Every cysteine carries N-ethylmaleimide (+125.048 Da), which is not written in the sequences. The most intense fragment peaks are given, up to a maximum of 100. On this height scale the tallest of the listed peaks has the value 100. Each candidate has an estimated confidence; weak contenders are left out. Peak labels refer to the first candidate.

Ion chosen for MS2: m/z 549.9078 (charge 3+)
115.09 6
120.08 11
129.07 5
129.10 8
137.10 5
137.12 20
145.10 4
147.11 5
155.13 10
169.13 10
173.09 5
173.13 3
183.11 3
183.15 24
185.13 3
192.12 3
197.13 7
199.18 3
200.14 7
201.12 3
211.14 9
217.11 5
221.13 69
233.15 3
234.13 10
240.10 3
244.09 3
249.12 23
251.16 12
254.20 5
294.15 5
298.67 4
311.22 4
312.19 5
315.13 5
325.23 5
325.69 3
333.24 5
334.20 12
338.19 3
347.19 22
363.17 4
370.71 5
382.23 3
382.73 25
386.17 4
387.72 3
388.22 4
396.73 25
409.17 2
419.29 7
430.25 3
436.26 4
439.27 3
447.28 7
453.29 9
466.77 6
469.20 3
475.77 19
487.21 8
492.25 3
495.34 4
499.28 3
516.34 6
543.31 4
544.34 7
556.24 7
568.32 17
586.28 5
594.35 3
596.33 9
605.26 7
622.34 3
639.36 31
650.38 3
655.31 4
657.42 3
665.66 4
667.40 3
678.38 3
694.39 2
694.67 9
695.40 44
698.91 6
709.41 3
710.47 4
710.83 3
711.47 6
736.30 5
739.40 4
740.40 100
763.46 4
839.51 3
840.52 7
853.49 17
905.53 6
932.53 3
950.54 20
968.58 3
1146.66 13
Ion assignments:
147.11,y1
294.15,y2
409.17,y3
556.24,y4
655.31,y5
605.26,b5
736.30,b6
129.10,y1-H2O
492.25,y4-CH4SO
120.08,immonium F
Peptide: KM[+15.9949]EAEMEQVFDM[+15.9949]K
Reliability: highly likely, 85%
Not ruled out: KMEAEM[+15.9949]EQVFDM[+15.9949]K - less likely, 5%
Same sequence; the site is what is uncertain.
Mass error: +1.5 ppm; Intensity explained: 6%; Bond coverage: 7 of 12; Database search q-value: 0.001; Observed mass: 1646.702 Da

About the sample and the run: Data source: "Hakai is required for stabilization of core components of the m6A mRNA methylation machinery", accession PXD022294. Taxon: Drosophila melanogaster. Experimental condition: strain: S2R+; material: cells; silac mix: Hakai knockdown (heavy) vs lacZ control knockdown (light), forward. Proteins were digested with trypsin. Fragmentation was carried out by HCD, with Q Exactive Plus as the instrument.